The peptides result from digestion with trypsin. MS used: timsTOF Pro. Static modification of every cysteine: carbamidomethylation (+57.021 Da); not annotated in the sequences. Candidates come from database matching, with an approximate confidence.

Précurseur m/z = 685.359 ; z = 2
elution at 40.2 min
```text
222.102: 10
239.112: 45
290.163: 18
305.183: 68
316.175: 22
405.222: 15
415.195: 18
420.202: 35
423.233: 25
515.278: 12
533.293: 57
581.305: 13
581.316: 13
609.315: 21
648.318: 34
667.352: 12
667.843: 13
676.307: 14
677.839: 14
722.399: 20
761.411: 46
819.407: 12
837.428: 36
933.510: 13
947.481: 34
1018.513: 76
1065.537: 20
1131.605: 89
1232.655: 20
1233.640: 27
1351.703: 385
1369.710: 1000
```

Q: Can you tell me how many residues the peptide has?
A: 12 residues in total.

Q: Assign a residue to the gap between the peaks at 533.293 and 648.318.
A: Observed 115.025, residue mass 115.027, matched to aspartate (D).

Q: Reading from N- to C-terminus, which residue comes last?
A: Lysine [K].

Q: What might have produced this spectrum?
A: HTLAWLDLDTGK (almost certain, 99%)

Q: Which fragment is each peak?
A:
mz,ion
1369.710,precursor
1131.605,y10
1018.513,y9
305.183,y3
533.293,y5
761.411,y7
239.112,b2
837.428,b7
420.202,y4
648.318,y6
947.481,y8
423.233,b4
609.315,b5
1065.537,b9
722.399,b6
1232.655,y11
415.195,internal-WLD
405.222,b4-18
581.316,a5
819.407,b7-18
515.278,y5-18

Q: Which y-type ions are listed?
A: y3, y4, y5, y6, y7, y8, y9, y10 and y11.